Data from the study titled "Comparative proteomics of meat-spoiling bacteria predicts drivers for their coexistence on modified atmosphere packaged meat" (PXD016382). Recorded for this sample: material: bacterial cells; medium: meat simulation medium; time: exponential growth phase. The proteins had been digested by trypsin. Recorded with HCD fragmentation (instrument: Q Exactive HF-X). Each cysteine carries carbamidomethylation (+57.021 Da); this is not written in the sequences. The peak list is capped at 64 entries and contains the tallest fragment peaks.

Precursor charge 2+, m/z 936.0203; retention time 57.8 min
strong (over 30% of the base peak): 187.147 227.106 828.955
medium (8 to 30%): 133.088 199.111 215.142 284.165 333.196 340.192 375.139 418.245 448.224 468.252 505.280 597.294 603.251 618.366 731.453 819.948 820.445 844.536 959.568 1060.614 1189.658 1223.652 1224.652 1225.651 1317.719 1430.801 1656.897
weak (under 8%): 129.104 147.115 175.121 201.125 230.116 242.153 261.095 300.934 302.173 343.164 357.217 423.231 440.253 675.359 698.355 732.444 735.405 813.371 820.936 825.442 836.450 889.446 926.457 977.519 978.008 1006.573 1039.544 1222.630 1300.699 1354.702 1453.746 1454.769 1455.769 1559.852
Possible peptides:
* TLPELQETDLIISGSVR 65%
* TIPELQETDLIISGSVR 30%
Precursor neutral mass: 1870.026 Da
Marked peaks for the first candidate: 828.955 y15²⁺, 227.106 internal PE, 187.147 a2, 340.192 internal LPE, 1060.614 y10, 1189.658 y11, 618.366 y6, 505.280 y5, 1317.719 y12, 468.252 internal PELQ, 731.453 y7, 1430.801 y13, 820.445 y15-NH3²⁺, 844.536 y8, 959.568 y9, 1656.897 y15, 199.111 internal PE-CO, 215.142 b2, 819.948 y15-H2O²⁺, 418.245 y4, 597.294 internal PELQE, 175.121 y1, 242.153 internal LQ, 1300.699 y12-NH3, 1559.852 y14, 423.231 b4-H2O, 201.125 internal IS